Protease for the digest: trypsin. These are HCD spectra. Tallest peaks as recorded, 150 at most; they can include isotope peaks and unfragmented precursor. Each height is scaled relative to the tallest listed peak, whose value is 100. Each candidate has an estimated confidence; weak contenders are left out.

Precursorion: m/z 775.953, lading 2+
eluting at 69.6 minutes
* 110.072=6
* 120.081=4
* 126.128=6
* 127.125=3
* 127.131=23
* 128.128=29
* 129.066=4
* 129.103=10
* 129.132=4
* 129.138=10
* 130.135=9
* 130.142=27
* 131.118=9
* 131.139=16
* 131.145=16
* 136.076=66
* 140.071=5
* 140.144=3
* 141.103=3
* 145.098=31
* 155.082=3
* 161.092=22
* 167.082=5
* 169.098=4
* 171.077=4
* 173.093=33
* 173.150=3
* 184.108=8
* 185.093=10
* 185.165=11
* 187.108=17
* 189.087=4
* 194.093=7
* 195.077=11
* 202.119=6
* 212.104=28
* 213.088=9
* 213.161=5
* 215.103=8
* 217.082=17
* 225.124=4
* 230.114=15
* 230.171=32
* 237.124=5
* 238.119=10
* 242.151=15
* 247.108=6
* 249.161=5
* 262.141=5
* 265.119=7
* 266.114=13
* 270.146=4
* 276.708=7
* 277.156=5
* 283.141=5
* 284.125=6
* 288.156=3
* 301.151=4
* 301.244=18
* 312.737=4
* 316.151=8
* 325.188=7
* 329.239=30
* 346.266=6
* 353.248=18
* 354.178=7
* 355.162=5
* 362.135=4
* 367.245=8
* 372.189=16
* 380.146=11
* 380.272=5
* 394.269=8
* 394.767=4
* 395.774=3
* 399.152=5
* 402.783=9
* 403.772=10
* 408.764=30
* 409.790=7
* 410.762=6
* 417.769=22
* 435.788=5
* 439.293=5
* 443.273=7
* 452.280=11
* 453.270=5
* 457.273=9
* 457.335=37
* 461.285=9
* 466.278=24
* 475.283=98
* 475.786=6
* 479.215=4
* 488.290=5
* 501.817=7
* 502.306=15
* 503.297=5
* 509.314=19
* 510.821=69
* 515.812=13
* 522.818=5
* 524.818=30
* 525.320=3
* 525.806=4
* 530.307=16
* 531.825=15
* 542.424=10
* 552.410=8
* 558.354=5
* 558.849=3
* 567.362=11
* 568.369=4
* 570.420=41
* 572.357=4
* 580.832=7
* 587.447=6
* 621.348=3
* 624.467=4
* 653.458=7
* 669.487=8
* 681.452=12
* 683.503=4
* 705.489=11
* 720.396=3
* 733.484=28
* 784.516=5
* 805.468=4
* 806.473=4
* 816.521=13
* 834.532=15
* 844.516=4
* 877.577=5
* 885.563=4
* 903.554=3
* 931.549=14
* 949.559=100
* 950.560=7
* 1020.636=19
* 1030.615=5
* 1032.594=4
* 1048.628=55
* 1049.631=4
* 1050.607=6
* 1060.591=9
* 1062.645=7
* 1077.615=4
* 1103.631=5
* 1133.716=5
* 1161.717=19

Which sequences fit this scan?
#1 VK[+229.1629]LYTDVIQTAA, secure, 98%

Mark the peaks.
  126.128 reporter
  127.125 reporter
  127.131 reporter
  128.128 reporter
  129.132 reporter
  129.138 reporter
  130.135 reporter
  130.142 reporter
  131.139 reporter
  131.145 reporter
  136.076 imm. Y
  145.098 TA-CO internal
  155.082 TA-H2O internal
  161.092 y2
  173.093 TA internal
  185.165 VI-CO internal
  187.108 DV-CO internal
  189.087 TD-CO internal
  202.119 QT-CO internal
  212.104 QT-H2O internal
  213.161 VI internal
  215.103 DV internal
  217.082 TD internal
  230.114 QT internal
  230.171 intact tag
  237.124 YT-CO internal
  242.151 IQ internal
  247.108 YT-H2O internal
  249.161 LY-CO internal
  262.141 y3
  265.119 YT internal
  277.156 LY internal
  283.141 QTA-H2O internal
  301.151 QTA internal
  316.151 TDV internal
  362.135 YTD-H2O internal
  372.189 y4-H2O
  380.146 YTD internal
  457.335 b2
  466.278 b6-H2O^2
  475.283 b6^2
  475.786 b6^2 isotope
  479.215 YTDV internal
  515.812 b7-H2O^2
  524.818 b7^2
  525.320 b7^2 isotope
  542.424 a3
  552.410 b3-H2O
  570.420 b3
  572.357 b8-H2O^2
  705.489 a4
  733.484 b4
  816.521 b5-H2O
  834.532 b5
  931.549 b6-H2O
  949.559 b6
  950.560 b6 isotope
  1020.636 a7
  1030.615 b7-H2O
  1048.628 b7
  1049.631 b7 isotope
  1133.716 a8
  1161.717 b8

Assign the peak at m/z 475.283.
The identity of the m/z 475.283 peak is b6^2: the first 6 residues (VKLYTD), charge 2+.

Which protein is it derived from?
ATP synthase subunit O, mitochondrial (ATPsynO, Q24439), residues 198 to 209; number of other genes with the same peptide: 1.